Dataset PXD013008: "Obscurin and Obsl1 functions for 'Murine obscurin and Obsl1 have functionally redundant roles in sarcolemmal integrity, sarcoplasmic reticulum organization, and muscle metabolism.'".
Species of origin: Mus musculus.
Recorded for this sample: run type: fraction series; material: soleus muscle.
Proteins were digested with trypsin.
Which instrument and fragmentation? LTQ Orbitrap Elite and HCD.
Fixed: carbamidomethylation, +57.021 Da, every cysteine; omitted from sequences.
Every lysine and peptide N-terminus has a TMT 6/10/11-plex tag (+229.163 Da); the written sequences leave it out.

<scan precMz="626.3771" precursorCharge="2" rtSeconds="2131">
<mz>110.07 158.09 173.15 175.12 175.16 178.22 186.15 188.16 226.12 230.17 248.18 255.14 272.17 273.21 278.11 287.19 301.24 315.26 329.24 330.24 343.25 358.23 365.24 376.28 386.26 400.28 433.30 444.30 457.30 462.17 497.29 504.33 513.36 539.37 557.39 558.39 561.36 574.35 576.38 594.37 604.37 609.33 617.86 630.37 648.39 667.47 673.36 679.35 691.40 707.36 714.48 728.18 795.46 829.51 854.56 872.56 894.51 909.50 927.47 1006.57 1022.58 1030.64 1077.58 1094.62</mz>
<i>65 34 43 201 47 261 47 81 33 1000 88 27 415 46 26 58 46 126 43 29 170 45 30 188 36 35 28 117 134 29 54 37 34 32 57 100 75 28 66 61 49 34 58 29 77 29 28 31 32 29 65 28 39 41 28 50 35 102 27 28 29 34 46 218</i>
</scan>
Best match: LNFSGQK [high]
Chemical formula: C51[13C]8H96N12[15N]2O15
Measured neutral mass: 1250.740 Da
Residues the ladder does not order: none
Peaks accounted for:
m/z 376.28: y1
m/z 504.33: y2
m/z 561.36: y3
m/z 648.39: y4
m/z 795.46: y5
m/z 909.50: y6
m/z 343.25: b1
m/z 457.30: b2
m/z 604.37: b3
m/z 691.40: b4
m/z 630.37: y4-H2O
m/z 315.26: a1
m/z 576.38: a3
m/z 617.86: parent-NH3++
m/z 230.17: tag ion